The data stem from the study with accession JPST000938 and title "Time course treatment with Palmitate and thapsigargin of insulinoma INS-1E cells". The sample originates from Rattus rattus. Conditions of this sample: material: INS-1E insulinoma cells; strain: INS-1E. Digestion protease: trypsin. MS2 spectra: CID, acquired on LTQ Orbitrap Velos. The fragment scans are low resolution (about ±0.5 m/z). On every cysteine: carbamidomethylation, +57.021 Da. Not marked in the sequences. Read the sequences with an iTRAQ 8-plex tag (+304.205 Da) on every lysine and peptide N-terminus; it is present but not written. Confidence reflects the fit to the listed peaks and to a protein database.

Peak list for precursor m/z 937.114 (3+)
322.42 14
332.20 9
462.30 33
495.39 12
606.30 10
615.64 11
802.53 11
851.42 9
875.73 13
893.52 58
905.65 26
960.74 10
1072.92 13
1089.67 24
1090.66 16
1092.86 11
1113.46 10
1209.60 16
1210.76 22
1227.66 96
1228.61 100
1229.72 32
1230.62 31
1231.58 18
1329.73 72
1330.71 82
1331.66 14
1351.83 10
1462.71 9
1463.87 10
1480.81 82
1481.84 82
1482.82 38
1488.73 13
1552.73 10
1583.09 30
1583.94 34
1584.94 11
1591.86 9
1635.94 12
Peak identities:
  1227.66 y12
  1481.84 y15 isotope
  1480.81 y15
  1329.73 b10
  1209.60 y12-H2O
  495.39 a2
  802.53 y8
Top hit: M[+15.9949]ADYEAASAVPGVPAEQPRDSPSGS 60%
Observed mass: 2808.320 Da